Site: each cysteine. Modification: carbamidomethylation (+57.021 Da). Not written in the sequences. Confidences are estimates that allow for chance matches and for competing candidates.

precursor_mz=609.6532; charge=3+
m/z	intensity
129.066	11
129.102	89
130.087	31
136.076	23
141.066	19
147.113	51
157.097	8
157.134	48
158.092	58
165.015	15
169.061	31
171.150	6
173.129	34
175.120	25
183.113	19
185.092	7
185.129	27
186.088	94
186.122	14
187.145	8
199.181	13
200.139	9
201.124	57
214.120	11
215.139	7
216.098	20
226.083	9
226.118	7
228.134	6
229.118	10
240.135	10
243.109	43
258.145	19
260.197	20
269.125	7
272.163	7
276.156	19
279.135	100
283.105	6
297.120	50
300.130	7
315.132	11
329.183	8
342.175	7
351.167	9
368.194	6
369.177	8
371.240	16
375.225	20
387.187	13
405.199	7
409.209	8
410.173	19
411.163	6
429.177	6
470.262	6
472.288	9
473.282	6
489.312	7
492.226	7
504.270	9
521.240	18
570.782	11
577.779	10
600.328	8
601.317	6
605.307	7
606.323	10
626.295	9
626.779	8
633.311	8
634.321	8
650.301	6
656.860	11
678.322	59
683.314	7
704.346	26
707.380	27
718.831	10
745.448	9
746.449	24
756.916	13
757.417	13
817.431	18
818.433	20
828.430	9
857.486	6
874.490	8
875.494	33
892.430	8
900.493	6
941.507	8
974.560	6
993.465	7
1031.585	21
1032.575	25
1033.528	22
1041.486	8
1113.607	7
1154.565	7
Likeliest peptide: EGQVTTMHRDDLALLK (confidence 99%)
Modified residues: none | Elemental formula: C77H131N23O26S | Theoretical neutral mass: 1825.9356 Da | Precursor error: +1.2 ppm | Intensity explained: 22% | Protein: ATP-dependent RNA helicase SUPV3L1, mitochondrial (Supv3l1, Q80YD1) | Residues the ladder does not order: E1-Q3, M7-H8, R9-A13
Labelled peaks:
y1 147.11
y2 260.20
y3²⁺ 187.15
y8²⁺ 472.29
y10²⁺ 606.32
y11²⁺ 656.86
y12²⁺ 707.38
y13²⁺ 756.92
b3 315.13
y1-H2O 129.10
y1-NH3 130.09
b2-H2O 169.06
b3-H2O 297.12
b11-H2O²⁺ 626.78
b12-H2O²⁺ 683.31
b13-H2O²⁺ 718.83
y13²⁺ M+1 757.42
Likely interfering peptide: ALSQLAEVEEK [z=2] - b2 185.13, b3 272.16, y2 276.16, y3 405.20, y4 504.27, y5 633.31, y6 704.35, y7 817.43

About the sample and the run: The sample was obtained from Mus musculus. Protease: trypsin. Fragmentation by HCD.